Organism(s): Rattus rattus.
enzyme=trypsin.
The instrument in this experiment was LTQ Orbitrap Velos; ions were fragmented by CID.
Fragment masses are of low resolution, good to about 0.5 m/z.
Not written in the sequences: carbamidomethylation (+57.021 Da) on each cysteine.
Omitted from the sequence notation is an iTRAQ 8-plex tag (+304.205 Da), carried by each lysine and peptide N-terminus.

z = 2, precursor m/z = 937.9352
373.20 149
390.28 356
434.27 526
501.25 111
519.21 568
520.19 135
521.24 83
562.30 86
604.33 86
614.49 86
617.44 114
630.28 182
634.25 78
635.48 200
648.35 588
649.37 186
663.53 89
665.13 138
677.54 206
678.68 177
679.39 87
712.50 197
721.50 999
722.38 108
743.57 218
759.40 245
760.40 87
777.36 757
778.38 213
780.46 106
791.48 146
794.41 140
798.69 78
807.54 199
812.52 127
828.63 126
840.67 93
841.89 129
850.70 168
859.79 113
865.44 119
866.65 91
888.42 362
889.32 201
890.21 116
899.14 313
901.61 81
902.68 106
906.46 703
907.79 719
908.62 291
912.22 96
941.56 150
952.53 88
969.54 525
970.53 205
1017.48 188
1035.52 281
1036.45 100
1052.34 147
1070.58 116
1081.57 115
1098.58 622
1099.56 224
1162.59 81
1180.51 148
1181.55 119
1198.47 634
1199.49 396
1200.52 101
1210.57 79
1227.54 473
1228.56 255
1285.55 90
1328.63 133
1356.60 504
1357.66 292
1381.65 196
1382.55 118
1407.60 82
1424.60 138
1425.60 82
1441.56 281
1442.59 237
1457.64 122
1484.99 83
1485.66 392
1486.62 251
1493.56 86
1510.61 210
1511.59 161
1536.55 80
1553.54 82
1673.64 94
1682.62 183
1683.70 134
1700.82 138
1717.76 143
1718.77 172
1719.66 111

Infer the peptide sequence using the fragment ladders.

With a charge of 2+, the precursor at m/z 937.9352 amounts to 1873.856 Da as a neutral molecule.

y series | from C-terminus | start H2O + H+ (19.018):
y? 390.28: +371.26 = a gap, left open
y? 519.21: +128.93 = E
y? 648.35: +129.14 = E
y? 777.36: +129.01 = E
y? 906.46: +129.10 = E
y? 1035.52: +129.06 = E
y? 1198.47: +162.95 = Y
y? 1441.56: +243.09 = possibly D + Q, or E + N, or G + W, or R + S
Spacing between the final y ion and MH+: 433.30 = E with the terminal +304.21

Stepping through the b ions from the N-terminus, beginning from a proton (1.007):
b1 434.27: +433.26 = E with the terminal +304.21
b3 677.54: +243.27 = possibly D + Q, or E + N, or G + W, or R + S
b5 969.54: +292.00 = possibly E + Y
b6 1098.58: +129.04 = E
b7 1227.54: +128.96 = E
b8 1356.60: +129.06 = E
b9 1485.66: +129.06 = E
b11 1700.82: +215.16 = possibly N + T, or Q + S
MH+ - H2O - last b ion: 156.03 = R

Sequence with mass gaps: E[243.27 Da]YEEEEE[215.16 Da]R.

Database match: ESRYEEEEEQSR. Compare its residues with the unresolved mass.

- SR: calculated 243.133, observed 243.27
- QS: calculated 215.091, observed 215.16
Calculated mass 1873.860 Da; observed 1873.856 Da.

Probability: 0.99
Ion assignments: y11++ = 721.50, y6 = 777.36, y7 = 906.46, y9 = 1198.47, b6 = 1098.58, y5 = 648.35, y4 = 519.21, b1 = 434.27, b5 = 969.54, b8 = 1356.60, b7 = 1227.54, y9 iso1 = 1199.49, b9 = 1485.66, y3 = 390.28, b8 iso1 = 1357.66, y8 = 1035.52, y11 = 1441.56, b7 iso1 = 1228.56, b9 iso1 = 1486.62, y11 iso1 = 1442.59, b6 iso1 = 1099.56, y6 iso1 = 778.38, b3 = 677.54, b5 iso1 = 970.53, y5-H2O = 630.28, a5 = 941.56, y3-NH3 = 373.20, y9-H2O = 1180.51, b11 = 1700.82, y11-NH3 = 1424.60, y4 iso1 = 520.19, a8 = 1328.63, a4 = 812.52, y9-H2O iso1 = 1181.55, a6 = 1070.58, b6-NH3 = 1081.57, y4-H2O = 501.25, y8 iso1 = 1036.45, b5-NH3 = 952.53, y11-NH3 iso1 = 1425.60, b7-NH3 = 1210.57